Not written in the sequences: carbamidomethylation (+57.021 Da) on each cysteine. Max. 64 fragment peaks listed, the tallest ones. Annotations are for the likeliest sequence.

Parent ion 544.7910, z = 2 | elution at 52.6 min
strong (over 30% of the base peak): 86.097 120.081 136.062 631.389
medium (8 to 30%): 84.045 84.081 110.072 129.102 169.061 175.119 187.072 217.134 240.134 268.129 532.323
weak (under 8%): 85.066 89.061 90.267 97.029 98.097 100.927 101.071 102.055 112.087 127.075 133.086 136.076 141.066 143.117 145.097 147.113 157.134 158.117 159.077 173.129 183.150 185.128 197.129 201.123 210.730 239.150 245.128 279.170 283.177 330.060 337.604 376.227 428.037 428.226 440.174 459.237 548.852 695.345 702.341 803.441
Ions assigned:
279.170 → y2 +FL
376.227 → y3 +P
532.323 → y4 +R
631.389 → y5 +V
803.441 → y7 +GD
187.072 → b2 +EG
169.061 → b2-H2O
268.129 → b3-H2O
440.174 → b5-H2O
695.345 → b7-H2O
102.055 → a1
159.077 → a2
217.134 → internal PF-CO
245.128 → internal PF
428.226 → internal GDVR
84.045 → immonium E-H2O
86.097 → immonium L/I
112.087 → immonium R-NH3
120.081 → immonium F
ID: EGVGDVRPFL
Match confidence: 99%
Also possible: none close
Modifications: none
Intensity explained: 49%
Bonds covered: 6 of 9
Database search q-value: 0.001
Measured neutral mass: 1087.567 Da

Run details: The proteins had been digested by trypsin.